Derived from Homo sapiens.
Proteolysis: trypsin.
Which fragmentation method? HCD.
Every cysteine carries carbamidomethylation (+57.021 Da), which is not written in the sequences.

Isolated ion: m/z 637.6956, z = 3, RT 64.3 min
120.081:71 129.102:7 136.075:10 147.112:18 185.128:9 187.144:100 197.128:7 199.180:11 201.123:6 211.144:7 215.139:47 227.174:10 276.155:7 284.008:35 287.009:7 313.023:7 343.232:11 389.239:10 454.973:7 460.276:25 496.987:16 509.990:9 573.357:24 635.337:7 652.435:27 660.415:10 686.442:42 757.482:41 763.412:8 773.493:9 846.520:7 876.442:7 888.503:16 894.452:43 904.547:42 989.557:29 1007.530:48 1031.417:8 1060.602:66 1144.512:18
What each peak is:
147.112,y1
276.155,y2
389.239,y3
460.276,y4
573.357,y5
686.442,y6
757.482,y7
904.547,y8
763.412,b7
894.452,b8
1007.530,b9
129.102,y1-H2O
876.442,b8-H2O
185.128,int(AL)
199.180,int(LI-CO)
201.123,int(TV)
227.174,int(LI)
120.081,imm. F
Proposed peptide: LQSHPTVMLFALIALEK (99%)
Mods: none | Elemental formula: C89H147N21O23S | Backbone bonds with an ion: 10 of 16 | Source protein: RING finger and SPRY domain-containing protein 1 (RSPRY1, Q96DX4) | Measured neutral mass: 1910.065 Da